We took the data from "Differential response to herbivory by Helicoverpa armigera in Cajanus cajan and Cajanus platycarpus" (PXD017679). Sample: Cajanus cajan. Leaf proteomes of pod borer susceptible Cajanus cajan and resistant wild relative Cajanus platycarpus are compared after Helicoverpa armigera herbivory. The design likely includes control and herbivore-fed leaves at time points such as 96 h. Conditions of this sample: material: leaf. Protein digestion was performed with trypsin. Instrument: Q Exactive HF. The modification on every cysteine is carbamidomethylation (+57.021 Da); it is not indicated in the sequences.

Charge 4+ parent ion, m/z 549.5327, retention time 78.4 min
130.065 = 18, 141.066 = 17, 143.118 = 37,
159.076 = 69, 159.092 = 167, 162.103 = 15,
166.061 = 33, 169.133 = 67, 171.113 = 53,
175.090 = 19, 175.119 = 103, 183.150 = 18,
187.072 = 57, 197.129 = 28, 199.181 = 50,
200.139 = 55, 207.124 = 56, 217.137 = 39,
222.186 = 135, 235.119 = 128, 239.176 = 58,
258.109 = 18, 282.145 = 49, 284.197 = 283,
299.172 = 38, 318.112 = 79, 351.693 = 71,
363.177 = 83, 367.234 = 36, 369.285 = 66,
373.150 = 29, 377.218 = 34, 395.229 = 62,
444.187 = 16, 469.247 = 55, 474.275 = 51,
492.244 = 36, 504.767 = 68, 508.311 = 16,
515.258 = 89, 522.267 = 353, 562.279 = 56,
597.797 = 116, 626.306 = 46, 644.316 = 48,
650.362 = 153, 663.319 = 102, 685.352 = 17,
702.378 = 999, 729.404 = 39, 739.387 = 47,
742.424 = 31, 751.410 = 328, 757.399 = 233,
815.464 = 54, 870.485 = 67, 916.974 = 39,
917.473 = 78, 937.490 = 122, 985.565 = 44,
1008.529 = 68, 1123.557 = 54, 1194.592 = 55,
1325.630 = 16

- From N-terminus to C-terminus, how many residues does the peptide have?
  A total of 20 residues.

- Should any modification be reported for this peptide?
  No modifications to list.

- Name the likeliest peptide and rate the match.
  GAPHPPSLLMADAWTKPYSR
Match probability: 99%

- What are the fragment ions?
  159.076 (int(AD-CO)); 159.092 (immonium W); 175.119 (y1); 187.072 (int(AD)); 207.124 (int(PH-CO)); 235.119 (int(PH)); 258.109 (int(ADA)); 282.145 (int(PPS)); 318.112 (int(MAD)); 363.177 (b4); 373.150 (int(DAW)); 395.229 (int(PPSL)); 444.187 (int(ADAW)); 469.247 (y7++); 504.767 (y8++); 508.311 (int(PPSLL)); 522.267 (y4); 562.279 (y9++); 597.797 (y10++); 626.306 (b7-H2O); 644.316 (b7); 650.362 (y5); 663.319 (y11++); 729.404 (a8); 739.387 (b8-H2O); 751.410 (y6); 757.399 (b8); 870.485 (b9); 916.974 (y16++); 917.473 (y16++ 13C); 937.490 (y7); 1008.529 (y8); 1123.557 (y9); 1194.592 (y10); 1325.630 (y11)

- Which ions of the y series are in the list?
  y1, y4, y5, y6, y7, y8, y9, y10, y11 and y16.

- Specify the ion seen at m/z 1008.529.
  The peak at m/z 1008.529 is the ion y8, which here means the last 8 residues (AWTKPYSR), charge 1+.

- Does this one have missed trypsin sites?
  No missed cleavages.

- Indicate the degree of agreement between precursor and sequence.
  The m/z should be 549.5321 in theory, so the error is +1.1 ppm.